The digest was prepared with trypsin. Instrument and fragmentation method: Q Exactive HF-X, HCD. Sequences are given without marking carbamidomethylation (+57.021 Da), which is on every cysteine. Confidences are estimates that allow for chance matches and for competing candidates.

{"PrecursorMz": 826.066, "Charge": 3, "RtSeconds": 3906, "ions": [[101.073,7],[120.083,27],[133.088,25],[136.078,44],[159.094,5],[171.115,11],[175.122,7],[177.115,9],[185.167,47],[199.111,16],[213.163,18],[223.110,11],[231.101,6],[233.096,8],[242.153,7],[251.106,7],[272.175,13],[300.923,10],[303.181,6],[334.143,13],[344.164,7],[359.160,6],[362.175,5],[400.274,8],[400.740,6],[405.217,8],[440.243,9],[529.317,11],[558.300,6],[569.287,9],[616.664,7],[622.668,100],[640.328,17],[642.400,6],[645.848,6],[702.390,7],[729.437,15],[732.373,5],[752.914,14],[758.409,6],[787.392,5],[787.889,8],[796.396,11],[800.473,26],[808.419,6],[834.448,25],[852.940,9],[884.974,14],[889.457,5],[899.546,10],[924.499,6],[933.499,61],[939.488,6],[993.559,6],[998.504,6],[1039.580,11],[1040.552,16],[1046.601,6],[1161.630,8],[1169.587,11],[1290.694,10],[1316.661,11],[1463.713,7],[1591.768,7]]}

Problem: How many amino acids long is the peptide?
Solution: A total of 19 residues.

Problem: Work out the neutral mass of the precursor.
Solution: M = (m/z − 1.00728) × 3 = 2475.176 Da.

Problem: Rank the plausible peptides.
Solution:
  YSTEQYIQFFETIWAEHQR (99%)

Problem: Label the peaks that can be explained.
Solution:
175.122,y1
303.181,y2
440.243,y3
569.287,y4
640.328,y5
939.488,y7
1040.552,y8
1169.587,y9
1316.661,y10
1463.713,y11
732.373,y11^2
796.396,y12^2
852.940,y13^2
998.504,y15^2
251.106,b2
787.392,y12-H2O^2
787.889,y12-NH3^2
233.096,b2-H2O
334.143,b3-H2O
223.110,a2
359.160,internal TEQ
405.217,internal QYI
101.073,imm. Q
120.083,imm. F
136.078,imm. Y
159.094,imm. W

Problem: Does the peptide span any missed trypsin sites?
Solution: Zero missed sites.

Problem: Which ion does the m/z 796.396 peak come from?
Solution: The ion observed at m/z 796.396 is y12^2. It represents the last 12 residues (QFFETIWAEHQR), charge 2+.

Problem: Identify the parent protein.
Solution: Hydroxymethylglutaryl-CoA synthase (CKN69_05820, A0A2R8A2H4, Carnobacterium divergens), residues 200 to 218.